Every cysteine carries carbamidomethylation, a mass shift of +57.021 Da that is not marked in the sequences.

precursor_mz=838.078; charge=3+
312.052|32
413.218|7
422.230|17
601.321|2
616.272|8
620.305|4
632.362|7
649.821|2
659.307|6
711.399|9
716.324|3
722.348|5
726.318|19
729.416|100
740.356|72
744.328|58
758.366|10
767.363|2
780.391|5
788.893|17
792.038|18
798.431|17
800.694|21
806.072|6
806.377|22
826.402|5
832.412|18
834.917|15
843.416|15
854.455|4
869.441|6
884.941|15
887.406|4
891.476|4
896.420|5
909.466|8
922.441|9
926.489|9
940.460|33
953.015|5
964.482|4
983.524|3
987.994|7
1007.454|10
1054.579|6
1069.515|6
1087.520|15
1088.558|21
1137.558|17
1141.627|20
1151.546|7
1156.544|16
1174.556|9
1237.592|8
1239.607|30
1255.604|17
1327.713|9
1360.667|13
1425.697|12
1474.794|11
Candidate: HTTFEQPVFSVSKQS(ph)PPISTSK (99%)
Formula: C109H171N28O38P | Share of listed intensity explained: 64% | Backbone bonds with an ion: 12 of 21 | From protein: Dual specificity protein kinase TTK (TTK, P33981) | Taxon: Homo sapiens | Precursor neutral mass: 2511.212 Da | Residues whose order the peaks leave open: H1-T2, T3-E5, P7-V8, K13-Q14, P17-I18, S19-K22
Peak assignments:
422.23  y4
616.27  b5
620.31  y11 2+
632.36  y6
711.40  y7-H2O
726.32  b6-H2O
729.42  y7
744.33  b6
798.43  y8-H3PO4
832.41  p-NH3 3+
843.42  b15-H3PO4 2+
884.94  y16 2+
896.42  y8
922.44  b8-H2O
926.49  y9-H3PO4
940.46  b8
1007.45  y9-NH3
1054.58  y10-H3PO4
1069.52  b9-H2O
1087.52  b9
1088.56  y20-H3PO4 2+
1137.56  y20 2+
1141.63  y11-H3PO4
1156.54  b10-H2O
1174.56  b10
1239.61  y11
1255.60  b11-H2O
1327.71  y13-H3PO4
1360.67  b12
1425.70  y13
1474.79  y14-H3PO4

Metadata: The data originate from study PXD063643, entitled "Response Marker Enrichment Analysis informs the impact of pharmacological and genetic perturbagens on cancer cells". Sample source (organism): Homo sapiens. Recorded for this sample: strain: P31/FUJ; material: acute myeloid leukaemia cell line cells; health: acute myeloid leukaemia; treatment: cytarabine; dose: 2 µM; time: 2 h; extract: phosphopeptide enrichment (TiO2). Proteins were cut into peptides with trypsin. Instrument = Q Exactive.